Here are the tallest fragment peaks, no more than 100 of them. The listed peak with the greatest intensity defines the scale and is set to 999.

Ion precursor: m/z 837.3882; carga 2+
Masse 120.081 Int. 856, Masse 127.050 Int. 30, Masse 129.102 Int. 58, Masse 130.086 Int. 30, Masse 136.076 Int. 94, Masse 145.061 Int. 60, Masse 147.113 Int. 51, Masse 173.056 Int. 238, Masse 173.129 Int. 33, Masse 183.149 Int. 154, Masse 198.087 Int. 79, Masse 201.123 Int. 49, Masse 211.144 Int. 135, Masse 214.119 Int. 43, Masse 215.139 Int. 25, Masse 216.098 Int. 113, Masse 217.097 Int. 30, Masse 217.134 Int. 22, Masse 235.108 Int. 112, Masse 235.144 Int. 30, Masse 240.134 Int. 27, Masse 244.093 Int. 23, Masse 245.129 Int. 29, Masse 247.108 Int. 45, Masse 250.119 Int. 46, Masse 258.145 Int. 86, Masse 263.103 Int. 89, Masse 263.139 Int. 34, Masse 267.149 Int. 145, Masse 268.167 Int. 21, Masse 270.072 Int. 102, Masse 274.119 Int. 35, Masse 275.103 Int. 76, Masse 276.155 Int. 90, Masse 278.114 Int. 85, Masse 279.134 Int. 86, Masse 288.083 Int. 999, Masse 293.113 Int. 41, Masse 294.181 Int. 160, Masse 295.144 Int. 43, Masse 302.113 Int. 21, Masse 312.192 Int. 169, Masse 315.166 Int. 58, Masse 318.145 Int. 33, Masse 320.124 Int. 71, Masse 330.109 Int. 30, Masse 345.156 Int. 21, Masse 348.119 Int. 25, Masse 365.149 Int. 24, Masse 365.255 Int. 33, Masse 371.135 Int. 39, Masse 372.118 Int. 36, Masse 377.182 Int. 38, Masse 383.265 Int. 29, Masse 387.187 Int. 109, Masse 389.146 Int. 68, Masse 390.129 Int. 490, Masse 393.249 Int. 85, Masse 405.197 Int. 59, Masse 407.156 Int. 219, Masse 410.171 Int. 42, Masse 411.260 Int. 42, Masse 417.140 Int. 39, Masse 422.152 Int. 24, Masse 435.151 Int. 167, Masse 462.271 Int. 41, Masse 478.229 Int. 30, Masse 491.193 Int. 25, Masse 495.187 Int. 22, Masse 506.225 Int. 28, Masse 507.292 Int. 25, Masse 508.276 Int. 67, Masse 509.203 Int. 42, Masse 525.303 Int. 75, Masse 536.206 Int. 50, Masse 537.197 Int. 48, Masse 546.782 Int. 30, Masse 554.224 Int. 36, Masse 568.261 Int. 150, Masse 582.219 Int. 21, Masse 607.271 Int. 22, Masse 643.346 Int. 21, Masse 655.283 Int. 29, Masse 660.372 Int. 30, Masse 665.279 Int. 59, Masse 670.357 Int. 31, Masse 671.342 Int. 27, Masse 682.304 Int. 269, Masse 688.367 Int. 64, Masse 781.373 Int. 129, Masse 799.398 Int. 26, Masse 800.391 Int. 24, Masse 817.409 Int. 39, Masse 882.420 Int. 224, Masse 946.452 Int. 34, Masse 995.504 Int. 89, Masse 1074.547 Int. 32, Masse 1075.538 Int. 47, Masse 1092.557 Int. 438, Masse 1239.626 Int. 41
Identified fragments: 288.08 [b3]; 120.08 [Imm-F]; 1092.56 [y9]; 682.30 [y5]; 173.06 [b2]; 882.42 [y7]; 407.16 [a4]; 312.19 [internal PLT]; 435.15 [b4]; 294.18 [internal PLT-H2O]; 183.15 [internal PL-CO]; 568.26 [y4]; 267.15 [internal FF-CO]; 211.14 [internal PL]; 781.37 [y6]; 235.11 [internal DF-CO]; 387.19 [y3-H2O]; 270.07 [b3-H2O]; 136.08 [Imm-Y]; 276.16 [y2]; 263.10 [internal DF]; 995.50 [y8]; 258.15 [y2-H2O]; 278.11 [internal NY]; 275.10 [internal YE-H2O]; 525.30 [internal PLTVN]; 320.12 [internal GDF]; 688.37 [internal PLTVNY]; 145.06 [a2]; 405.20 [y3]; 665.28 [y5-NH3]; 129.10 [y1-H2O]; 315.17 [internal TVN]; 147.11 [y1]; 201.12 [internal TV]; 1075.54 [y9-NH3]; 250.12 [internal NY-CO]; 295.14 [internal FF]; 214.12 [internal VN]; 411.26 [internal PLTV]; 410.17 [internal DFF]; 293.11 [internal YE]; 1239.63 [y10]; 417.14 [b4-H2O]; 377.18 [internal VNY]; 554.22 [a5]; 173.13 [internal TV-CO]; 1074.55 [y9-H2O]; 546.78 [y9^2]; 130.09 [y1-NH3]; 478.23 [internal TVNY]; 245.13 [internal FP]; 506.23 [internal VNYE]; 215.14 [internal LT]; 217.13 [internal FP-CO]; 582.22 [b5]
Top hit: DGDFFPLTVNYEEK
Certainty: very high, 99%
Not ruled out: nothing close
Mods: none; Molecular formula: C77H108N16O26; Calculated monoisotopic mass: 1672.7621 Da; Share of listed intensity explained: 76%; Cleavages seen: 12 of 13; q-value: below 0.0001; Protein's organism: Staphylococcus aureus; Precursor neutral mass: 1672.762 Da; Stretches of unproven order: D1-G2

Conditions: Organism of origin: Staphylococcus aureus. Sample conditions: strain: SA191REV (sequence type 239); material: cells; medium: LB. The protein sample was treated with trypsin for digestion. Instrument = Q Exactive HF.